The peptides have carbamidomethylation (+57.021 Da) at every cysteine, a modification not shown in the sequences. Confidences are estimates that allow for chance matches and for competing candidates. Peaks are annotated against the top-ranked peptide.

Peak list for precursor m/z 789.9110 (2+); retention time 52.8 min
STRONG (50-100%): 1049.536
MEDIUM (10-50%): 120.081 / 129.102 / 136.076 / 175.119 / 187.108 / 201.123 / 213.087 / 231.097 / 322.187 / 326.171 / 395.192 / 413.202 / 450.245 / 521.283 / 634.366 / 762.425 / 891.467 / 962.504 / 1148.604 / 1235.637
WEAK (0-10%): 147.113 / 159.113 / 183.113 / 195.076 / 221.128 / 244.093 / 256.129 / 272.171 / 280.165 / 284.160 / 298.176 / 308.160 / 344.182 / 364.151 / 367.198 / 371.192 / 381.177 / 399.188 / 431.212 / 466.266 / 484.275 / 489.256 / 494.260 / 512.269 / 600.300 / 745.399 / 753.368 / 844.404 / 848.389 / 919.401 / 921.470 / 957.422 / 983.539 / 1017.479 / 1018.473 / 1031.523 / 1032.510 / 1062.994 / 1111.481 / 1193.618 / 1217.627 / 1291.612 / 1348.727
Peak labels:
imm. F	120.08
int(SV-CO)	159.11
y1+	175.12
int(IS-H2O)	183.11
int(SV)	187.11
int(IS)	201.12
b2-H2O+	213.09
b2+	231.10
y2+	322.19
b3-H2O+	326.17
b3+	344.18
int(EQL)	371.19
b4-H2O+	413.20
b4+	431.21
y3+	450.25
b5-H2O+	512.27
y4+	521.28
y5+	634.37
y6-NH3+	745.40
y6+	762.43
y7+	891.47
y8+	962.50
y9-H2O+	1031.52
y9-NH3+	1032.51
y9+	1049.54
y10+	1148.60
y11-H2O+	1217.63
y11+	1235.64
y12+	1348.73
Interpretation: ETISVSAEQLAQFR
Estimated confidence: 0.99
Chemical formula: C68H111N19O24
Bonds covered: 12 of 13
Measured neutral mass: 1577.807 Da

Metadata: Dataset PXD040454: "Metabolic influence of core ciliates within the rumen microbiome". Sample species: Capra hircus. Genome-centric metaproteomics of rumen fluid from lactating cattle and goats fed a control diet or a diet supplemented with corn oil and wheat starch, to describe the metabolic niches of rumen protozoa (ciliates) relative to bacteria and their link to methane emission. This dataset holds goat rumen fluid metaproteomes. Sample conditions: material: rumen fluid. The protease here was trypsin. These spectra were measured on Q Exactive HF.